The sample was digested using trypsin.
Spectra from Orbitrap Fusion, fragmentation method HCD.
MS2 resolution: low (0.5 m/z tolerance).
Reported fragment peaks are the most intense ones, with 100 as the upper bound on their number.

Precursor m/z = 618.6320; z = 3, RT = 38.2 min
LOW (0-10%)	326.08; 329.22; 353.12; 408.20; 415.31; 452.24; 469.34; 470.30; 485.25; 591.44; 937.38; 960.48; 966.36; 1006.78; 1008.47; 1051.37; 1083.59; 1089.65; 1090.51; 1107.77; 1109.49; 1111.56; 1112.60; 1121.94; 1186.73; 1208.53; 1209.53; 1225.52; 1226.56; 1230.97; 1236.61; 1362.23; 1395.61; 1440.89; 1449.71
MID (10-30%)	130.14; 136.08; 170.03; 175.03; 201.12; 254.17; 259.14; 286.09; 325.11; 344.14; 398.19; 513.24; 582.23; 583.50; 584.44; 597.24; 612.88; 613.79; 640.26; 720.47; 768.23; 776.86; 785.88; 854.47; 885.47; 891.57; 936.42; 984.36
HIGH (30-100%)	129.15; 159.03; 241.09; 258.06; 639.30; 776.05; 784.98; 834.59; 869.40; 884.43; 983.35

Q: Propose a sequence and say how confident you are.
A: WVEDVNKNTEGPYFR (secure)

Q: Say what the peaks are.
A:
a2 258.06
y13^2 784.98
y5 639.30
immonium W 159.03
y14^2 834.59
y8 983.35
y7 869.40
y6 768.23
precursor-18^3 612.88
immonium Y 136.08
y8 iso1 984.36
b2 286.09
y12^2 720.47
y1 175.03
y4 582.23
y5 iso1 640.26
y8-17 966.36
y10 1225.52
y9 1111.56
y3 485.25
y10 iso1 1226.56
y9 iso1 1112.60
y10-17 1208.53
y10-17 iso1 1209.53

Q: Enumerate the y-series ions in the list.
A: y1, y3, y4, y5, y6, y7, y8, y9, y10, y12, y13 and y14.

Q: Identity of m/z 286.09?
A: m/z: 286.09 | Ion: b2 | Description: the first 2 residues (WV), charge 1+